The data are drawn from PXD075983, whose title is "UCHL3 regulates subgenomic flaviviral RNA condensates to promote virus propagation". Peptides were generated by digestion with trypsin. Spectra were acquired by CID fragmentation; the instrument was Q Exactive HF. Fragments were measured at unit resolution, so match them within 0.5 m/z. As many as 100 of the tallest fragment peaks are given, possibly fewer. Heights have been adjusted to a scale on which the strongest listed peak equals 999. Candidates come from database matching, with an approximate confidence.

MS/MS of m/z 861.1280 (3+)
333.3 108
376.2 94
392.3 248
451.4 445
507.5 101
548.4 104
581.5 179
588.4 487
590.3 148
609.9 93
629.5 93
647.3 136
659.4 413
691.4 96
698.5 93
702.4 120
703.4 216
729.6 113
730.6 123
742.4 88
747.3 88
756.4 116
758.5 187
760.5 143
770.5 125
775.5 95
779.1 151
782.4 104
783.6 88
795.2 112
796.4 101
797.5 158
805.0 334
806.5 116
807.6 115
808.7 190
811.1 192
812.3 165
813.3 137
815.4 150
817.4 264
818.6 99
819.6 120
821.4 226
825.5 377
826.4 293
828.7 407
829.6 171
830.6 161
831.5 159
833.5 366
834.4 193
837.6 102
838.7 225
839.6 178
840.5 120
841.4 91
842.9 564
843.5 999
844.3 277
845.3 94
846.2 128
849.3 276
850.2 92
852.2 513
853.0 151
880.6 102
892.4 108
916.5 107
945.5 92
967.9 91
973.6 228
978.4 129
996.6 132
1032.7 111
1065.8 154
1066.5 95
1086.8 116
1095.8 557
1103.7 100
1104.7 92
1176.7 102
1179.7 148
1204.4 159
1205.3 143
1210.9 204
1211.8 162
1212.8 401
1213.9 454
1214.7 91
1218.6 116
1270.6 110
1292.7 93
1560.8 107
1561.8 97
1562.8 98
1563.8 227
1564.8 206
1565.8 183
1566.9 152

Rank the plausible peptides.
(tmtpro)-SPTGPSNSFLANMGGTVAHK(tmtpro)
Estimated confidence: 99%
Alternatives: none found

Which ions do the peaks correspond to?
b1 at 392.3 | y1 at 451.4 | y2 at 588.4 | b3 at 590.3 | b4 or b10²⁺ at 647.3 | y3 at 659.4 | y4 at 758.5 | y12²⁺ at 775.5 | b13²⁺ at 805.0 | b14²⁺ at 833.5 | y6 at 916.5 | b7 at 945.5 | y7 at 973.6 | y17²⁺ at 996.6 | b19²⁺ at 1066.5 | y19²⁺ at 1095.8 | y8 at 1104.7 | b9 at 1179.7 | y9 at 1218.6 | b10 at 1292.7